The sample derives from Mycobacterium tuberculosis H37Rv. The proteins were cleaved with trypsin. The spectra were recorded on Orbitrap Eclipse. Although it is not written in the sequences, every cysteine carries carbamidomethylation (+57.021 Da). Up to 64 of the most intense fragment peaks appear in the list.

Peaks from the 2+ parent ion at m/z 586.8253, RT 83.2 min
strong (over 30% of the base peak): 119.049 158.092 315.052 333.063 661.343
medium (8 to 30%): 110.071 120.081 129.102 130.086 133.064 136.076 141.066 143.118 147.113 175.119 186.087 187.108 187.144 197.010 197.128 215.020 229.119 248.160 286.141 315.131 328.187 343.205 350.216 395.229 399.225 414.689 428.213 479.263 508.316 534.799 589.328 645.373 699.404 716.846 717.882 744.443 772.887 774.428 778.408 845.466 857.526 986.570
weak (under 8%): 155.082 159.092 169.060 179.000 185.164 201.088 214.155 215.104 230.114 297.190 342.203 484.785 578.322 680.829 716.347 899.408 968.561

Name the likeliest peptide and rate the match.
1) LDVAIPGGQFR: good

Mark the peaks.
175.119 y1, 661.343 y6, 774.428 y7, 845.466 y8, 229.119 b2, 328.187 b3, 399.225 b4, 158.092 y1-17, 286.141 internal DVA, 120.081 imm(F)
Probable co-eluting peptide: NAELVHIFTK (2+, m/z 586.33): 147.113 y1, 186.087 b2, 248.160 y2, 315.131 b3, 395.229 y3, 428.213 b4, 508.316 y4, 645.373 y5, 744.443 y6, 857.526 y7, 986.570 y8